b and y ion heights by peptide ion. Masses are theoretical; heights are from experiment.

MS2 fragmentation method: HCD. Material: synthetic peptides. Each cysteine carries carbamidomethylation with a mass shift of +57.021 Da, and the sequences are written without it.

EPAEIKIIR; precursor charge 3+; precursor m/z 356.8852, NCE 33
> 175.119 38 [y1]
> 201.147 2 [y3^2]
> 265.195 15 [y4^2]
> 288.203 53 [y2]
> 298.140 13 [b3]
> 321.737 21 [y5^2]
> 386.258 5 [y6^2]
> 401.287 100 [y3]
> 421.777 30 [y7^2]
> 470.303 5 [y8^2]
> 529.382 81 [y4]
> 642.466 32 [y5]
> 771.509 9 [y6]
> 842.546 6 [y7]

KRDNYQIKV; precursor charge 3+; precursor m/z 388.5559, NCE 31
> 118.086 80 [y1]
> 200.619 13 [b3^2]
> 246.181 100 [y2]
> 285.203 7 [b2]
> 339.172 60 [b5^2]
> 359.265 47 [y3]
> 400.230 33 [b3]
> 403.201 53 [b6^2]
> 459.743 27 [b7^2]
> 487.324 20 [y4]
> 514.273 33 [b4]
> 518.283 13 [y8^2]
> 523.791 13 [b8^2]
> 650.387 7 [y5]
> 677.337 33 [b5]
> 805.395 87 [b6]
> 918.479 27 [b7]

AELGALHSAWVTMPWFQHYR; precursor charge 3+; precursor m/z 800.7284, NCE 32
> 175.119 5 [y1]
> 201.087 18 [b2]
> 314.171 4 [b3]
> 338.182 6 [y2]
> 442.230 3 [b5]
> 468.727 6 [y6^2]
> 475.241 10 [y3]
> 517.254 40 [y7^2]
> 518.764 5 [b10^2]
> 555.314 2 [b6]
> 582.774 5 [y8^2]
> 603.300 13 [y4]
> 618.822 7 [b12^2]
> 692.373 8 [b7]
> 750.368 24 [y5]
> 779.405 4 [b8]
> 850.442 13 [b9]
> 923.436 4 [y14^2]
> 936.448 21 [y6]
> 1015.496 2 [y16^2]
> 1033.500 100 [y7]
> 1036.521 24 [b10]
> 1135.589 9 [b11]
> 1164.541 11 [y8]
> 1236.637 6 [b12]
> 1265.588 15 [y9]
> 1364.657 5 [y10]
> 1367.678 4 [b13]
> 1708.805 2 [y13]

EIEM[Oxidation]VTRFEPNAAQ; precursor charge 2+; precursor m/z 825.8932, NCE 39
> 147.076 100 [y1]
> 218.114 37 [y2]
> 243.134 16 [b2]
> 289.151 3 [y3]
> 372.177 11 [b3]
> 403.194 2 [y4]
> 438.218 3 [b7^2]
> 500.246 17 [y5]
> 519.212 3 [b4]
> 618.280 2 [b5]
> 875.429 5 [b7]
> 932.458 5 [y8]
> 1022.498 5 [b8]
> 1033.506 9 [y9]
> 1132.575 6 [y10]
> 1151.540 16 [b9]
> 1362.636 2 [b11]

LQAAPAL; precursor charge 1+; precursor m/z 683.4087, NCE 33
> 203.139 6 [y2]
> 242.150 47 [b2]
> 300.192 100 [y3]
> 313.187 84 [b3]
> 371.229 12 [y4]
> 384.224 14 [b4]
> 442.266 2 [y5]
> 481.277 2 [b5]
> 552.314 1 [b6]

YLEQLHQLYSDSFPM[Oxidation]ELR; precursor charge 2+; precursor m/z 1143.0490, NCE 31
> 175.119 36 [y1]
> 277.155 67 [b2]
> 288.203 58 [y2]
> 406.197 42 [b3]
> 417.246 15 [y3]
> 534.256 61 [b4]
> 647.340 42 [b5]
> 661.334 67 [y5]
> 784.399 82 [b6]
> 808.402 21 [y6]
> 819.883 30 [y13^2]
> 876.425 15 [y14^2]
> 895.434 64 [y7]
> 912.457 100 [b7]
> 940.454 12 [y15^2]
> 1004.975 12 [y16^2]
> 1010.461 18 [y8]
> 1025.542 58 [b8]
> 1097.493 67 [y9]
> 1188.605 36 [b9]
> 1260.557 79 [y10]
> 1373.641 76 [y11]
> 1390.664 33 [b11]
> 1501.699 64 [y12]
> 1624.764 21 [b13]
> 1638.758 58 [y13]

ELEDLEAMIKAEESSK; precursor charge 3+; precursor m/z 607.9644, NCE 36
> 147.113 21 [y1]
> 234.145 25 [y2]
> 243.134 49 [b2]
> 321.177 32 [y3]
> 389.701 15 [y7^2]
> 446.243 15 [y8^2]
> 450.219 22 [y4]
> 487.203 7 [b4]
> 511.763 19 [y9^2]
> 547.282 55 [y10^2]
> 579.262 21 [y5]
> 611.803 35 [y11^2]
> 650.299 90 [y6]
> 668.345 22 [y12^2]
> 725.858 20 [y13^2]
> 778.394 100 [y7]
> 790.380 22 [y14^2]
> 891.478 62 [y8]
> 1022.519 38 [y9]
> 1093.556 42 [y10]
> 1222.598 18 [y11]
> 1335.682 2 [y12]

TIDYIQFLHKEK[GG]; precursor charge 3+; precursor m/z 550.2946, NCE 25
> 215.139 11 [b2]
> 261.156 1 [y1]
> 330.166 3 [b3]
> 390.198 1 [y2]
> 518.293 1 [y3]
> 522.285 2 [y7^2]
> 578.827 5 [y8^2]
> 655.352 3 [y4]
> 660.359 10 [y9^2]
> 717.872 100 [y10^2]
> 768.436 1 [y5]
> 774.414 5 [y11^2]
> 915.505 2 [y6]

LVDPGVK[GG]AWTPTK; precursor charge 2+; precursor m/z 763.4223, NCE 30
> 147.113 5 [y1]
> 213.160 9 [b2]
> 248.160 3 [y2]
> 328.187 10 [b3]
> 345.213 22 [y3]
> 446.261 9 [y4]
> 482.261 2 [b5]
> 522.795 3 [y8^2]
> 551.306 4 [y9^2]
> 581.329 2 [b6]
> 591.319 2 [b10^2]
> 599.833 100 [y10^2]
> 632.340 5 [y5]
> 657.346 14 [y11^2]
> 703.377 12 [y6]
> 945.515 17 [y7]
> 1044.584 4 [y8]
> 1101.605 6 [y9]
> 1181.631 2 [b10]
> 1198.658 20 [y10]
> 1313.685 9 [y11]

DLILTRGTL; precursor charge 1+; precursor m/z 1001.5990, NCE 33
> 229.118 28 [b2]
> 342.202 55 [b3]
> 446.272 7 [y4]
> 455.286 13 [b4]
> 547.320 9 [y5]
> 556.334 8 [b5]
> 660.404 7 [y6]
> 712.435 30 [b6]
> 769.457 4 [b7]
> 773.488 11 [y7]
> 870.504 6 [b8]
> 886.572 100 [y8]

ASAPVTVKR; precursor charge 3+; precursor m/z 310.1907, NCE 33
> 159.076 13 [b2]
> 175.119 39 [y1]
> 252.169 2 [y4^2]
> 301.703 4 [y5^2]
> 303.214 10 [y2]
> 350.229 20 [y6^2]
> 402.282 13 [y3]
> 503.330 100 [y4]
> 602.398 57 [y5]
> 699.451 30 [y6]

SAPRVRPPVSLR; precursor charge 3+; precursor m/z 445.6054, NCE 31
> 159.076 18 [b2]
> 175.119 21 [y1]
> 286.182 5 [y5^2]
> 334.204 34 [b6^2]
> 334.708 34 [y6^2]
> 375.235 13 [y3]
> 462.293 11 [y8^2]
> 474.303 5 [y4]
> 480.791 5 [b9^2]
> 524.307 24 [b10^2]
> 571.356 24 [y5]
> 580.849 100 [b11^2]
> 588.870 8 [y10^2]
> 667.400 5 [b6]
> 668.409 32 [y6]

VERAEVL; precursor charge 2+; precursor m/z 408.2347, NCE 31
> 132.102 28 [y1]
> 229.118 2 [b2]
> 231.170 4 [y2]
> 293.153 5 [b5^2]
> 385.219 7 [b3]
> 456.257 6 [b4]
> 585.299 100 [b5]
> 587.351 6 [y5]
> 684.367 24 [b6]
> 716.394 12 [y6]

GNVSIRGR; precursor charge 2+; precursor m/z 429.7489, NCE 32
> 172.072 100 [b2]
> 175.119 36 [y1]
> 232.140 21 [y2]
> 251.166 4 [y4^2]
> 271.140 12 [b3]
> 294.682 10 [y5^2]
> 344.217 17 [y6^2]
> 358.172 5 [b4]
> 401.238 16 [y7^2]
> 588.358 26 [y5]
> 627.357 7 [b6]
> 684.379 6 [b7]
> 687.426 6 [y6]